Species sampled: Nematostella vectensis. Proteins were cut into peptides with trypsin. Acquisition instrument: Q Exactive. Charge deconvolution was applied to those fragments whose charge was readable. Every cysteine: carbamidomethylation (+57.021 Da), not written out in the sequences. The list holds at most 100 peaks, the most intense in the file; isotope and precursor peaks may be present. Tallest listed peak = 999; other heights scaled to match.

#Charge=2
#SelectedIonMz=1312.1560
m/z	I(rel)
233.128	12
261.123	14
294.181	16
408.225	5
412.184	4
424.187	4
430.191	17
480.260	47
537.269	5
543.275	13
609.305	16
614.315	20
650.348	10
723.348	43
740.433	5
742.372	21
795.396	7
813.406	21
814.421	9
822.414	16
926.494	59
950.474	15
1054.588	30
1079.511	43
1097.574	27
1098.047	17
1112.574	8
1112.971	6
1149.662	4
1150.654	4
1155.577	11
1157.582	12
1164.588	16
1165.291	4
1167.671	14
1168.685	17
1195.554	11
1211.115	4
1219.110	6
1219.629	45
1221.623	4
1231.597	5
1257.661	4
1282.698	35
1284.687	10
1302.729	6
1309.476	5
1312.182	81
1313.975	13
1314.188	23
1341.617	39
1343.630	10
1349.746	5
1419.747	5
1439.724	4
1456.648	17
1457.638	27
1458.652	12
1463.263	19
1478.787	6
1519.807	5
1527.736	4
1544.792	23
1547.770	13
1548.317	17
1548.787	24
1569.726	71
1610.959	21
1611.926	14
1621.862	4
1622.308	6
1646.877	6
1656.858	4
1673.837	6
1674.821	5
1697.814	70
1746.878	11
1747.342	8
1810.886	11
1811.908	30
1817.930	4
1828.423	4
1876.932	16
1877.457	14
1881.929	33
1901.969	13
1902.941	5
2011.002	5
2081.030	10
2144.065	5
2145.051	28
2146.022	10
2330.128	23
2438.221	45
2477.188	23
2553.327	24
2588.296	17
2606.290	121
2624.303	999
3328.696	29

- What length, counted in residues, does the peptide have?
  Its length is 22 residues.

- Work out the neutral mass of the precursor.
  2622.297 Da = 2 × (m/z − 1.00728).

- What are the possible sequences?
  ADKDLAQALKLDFDEQVNEWFK
How sure: 99%

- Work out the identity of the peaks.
  294.181 (y2), 412.184 (b4-18), 430.191 (b4), 480.260 (y3), 543.275 (b5), 609.305 (y4), 614.315 (b6), 723.348 (y5), 742.372 (b7), 795.396 (b8-18), 813.406 (b8), 822.414 (y6), 926.494 (b9), 950.474 (y7), 1054.588 (b10), 1079.511 (y8), 1097.574 (y18^2), 1149.662 (b11-18), 1167.671 (b11), 1219.110 (y20^2), 1282.698 (b12), 1341.617 (y10), 1456.648 (y11), 1544.792 (b14), 1569.726 (y12), 1673.837 (b15), 1697.814 (y13), 1810.886 (y14), 1881.929 (y15), 2081.030 (y17), 2144.065 (b19), 2330.128 (b20), 2477.188 (b21)

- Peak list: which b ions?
  b4, b5, b6, b7, b8, b9, b10, b11, b12, b14, b15, b19, b20 and b21.

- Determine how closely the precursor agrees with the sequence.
  The computed m/z is 1312.1556; the error is therefore +0.3 ppm.

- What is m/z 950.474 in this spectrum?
  Peak at m/z 950.474, assigned y7: the last 7 residues (QVNEWFK), charge 1+.